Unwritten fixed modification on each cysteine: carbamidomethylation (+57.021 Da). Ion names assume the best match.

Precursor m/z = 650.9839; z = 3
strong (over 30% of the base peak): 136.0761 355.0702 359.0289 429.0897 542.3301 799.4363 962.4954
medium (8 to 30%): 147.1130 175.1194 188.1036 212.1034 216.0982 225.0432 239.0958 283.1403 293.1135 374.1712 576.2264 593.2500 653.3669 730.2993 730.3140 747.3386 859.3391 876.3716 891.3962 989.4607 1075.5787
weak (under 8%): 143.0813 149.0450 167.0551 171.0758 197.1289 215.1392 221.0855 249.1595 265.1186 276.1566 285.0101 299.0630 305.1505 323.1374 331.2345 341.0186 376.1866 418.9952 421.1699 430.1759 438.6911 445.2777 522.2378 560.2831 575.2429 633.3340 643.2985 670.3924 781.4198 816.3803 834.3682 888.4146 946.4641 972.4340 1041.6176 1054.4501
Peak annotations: Imm-Y at 136.0761, y1 at 147.1130, internal PN at 212.1034, internal YE-28 at 265.1186, internal PNA at 283.1403, internal YE at 293.1135, y3 at 331.2345, b5(2+) at 374.1712, b6-17(2+) at 430.1759, b6(2+) at 438.6911, y4 at 445.2777, y5 at 542.3301, b4 at 576.2264, y6-17 at 653.3669, y6 at 670.3924, b5-17 at 730.2993, b5 at 747.3386, y7-18 at 781.4198, y7 at 799.4363, b6-17 at 859.3391, b6 at 876.3716, y8 at 962.4954, b7-17 at 972.4340, b7 at 989.4607, y9 at 1075.5787
Rank 1: HYM[+15.9949]QK[+43.0058]EIYEQPNAIK
Chance of being right: 0.80
Not ruled out: H[+15.9949]YMQK[+43.0058]EIYEQPNAIK 0.10
These differ only in where the modification sits.

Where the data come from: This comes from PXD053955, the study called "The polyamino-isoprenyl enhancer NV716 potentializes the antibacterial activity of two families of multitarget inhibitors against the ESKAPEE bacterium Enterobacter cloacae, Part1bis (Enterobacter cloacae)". Sample from Enterobacter cloacae. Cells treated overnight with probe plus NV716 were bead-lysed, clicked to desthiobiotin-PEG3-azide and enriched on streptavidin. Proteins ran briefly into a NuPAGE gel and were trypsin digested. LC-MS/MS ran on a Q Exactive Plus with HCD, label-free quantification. Experimental condition: strain: ATCC 23355; material: cell lysate; extract: streptavidin enrichment of click-labelled proteins. The peptides come from proteins digested with trypsin. Measured on Q Exactive Plus. Fragment peaks have been charge-reduced to 1+ wherever their charge could be determined.